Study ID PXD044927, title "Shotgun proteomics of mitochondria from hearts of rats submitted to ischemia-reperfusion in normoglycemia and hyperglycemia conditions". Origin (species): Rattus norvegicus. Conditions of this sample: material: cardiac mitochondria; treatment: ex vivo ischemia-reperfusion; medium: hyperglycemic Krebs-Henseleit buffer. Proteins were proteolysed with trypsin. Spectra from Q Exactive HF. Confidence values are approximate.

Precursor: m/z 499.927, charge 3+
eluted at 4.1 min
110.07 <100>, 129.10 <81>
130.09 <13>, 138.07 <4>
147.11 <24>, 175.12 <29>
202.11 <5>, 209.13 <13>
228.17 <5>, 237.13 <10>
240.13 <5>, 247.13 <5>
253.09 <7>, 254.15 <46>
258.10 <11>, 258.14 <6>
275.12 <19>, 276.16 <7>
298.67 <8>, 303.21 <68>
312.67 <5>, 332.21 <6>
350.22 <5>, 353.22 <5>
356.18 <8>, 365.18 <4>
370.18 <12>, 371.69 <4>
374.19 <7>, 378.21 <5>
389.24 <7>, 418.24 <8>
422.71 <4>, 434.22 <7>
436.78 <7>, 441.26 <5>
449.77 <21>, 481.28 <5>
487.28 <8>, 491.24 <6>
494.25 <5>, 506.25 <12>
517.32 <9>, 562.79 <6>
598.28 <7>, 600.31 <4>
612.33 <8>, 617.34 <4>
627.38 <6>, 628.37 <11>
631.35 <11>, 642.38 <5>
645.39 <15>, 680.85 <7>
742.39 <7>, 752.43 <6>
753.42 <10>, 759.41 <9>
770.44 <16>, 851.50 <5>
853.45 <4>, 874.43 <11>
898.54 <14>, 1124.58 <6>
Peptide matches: {"HHVLHDQNVDKR": 0.99}
Modified residues: none
Theoretical neutral mass: 1496.7597 Da
Matched intensity: 50%
Bond coverage: 11 of 11
Order not fixed by the main ion series: none
Ions assigned: 175.12: y1, 303.21: y2, 418.24: y3, 631.35: y5, 759.41: y6, 874.43: y7, 506.25: y8++, 1124.58: y9, 562.79: y9++, 612.33: y10++, 680.85: y11++, 275.12: b2, 138.07: b2++, 374.19: b3, 487.28: b4, 312.67: b5++, 370.18: b6++, 434.22: b7++, 491.24: b8++, 598.28: b10++, 742.39: y6-NH3, 371.69: y6-NH3++, 356.18: b3-H2O, 247.13: a2, 494.25: precursor-NH3+++, 237.13: internal HV, 253.09: internal HD, 350.22: internal HVL, 110.07: imm. H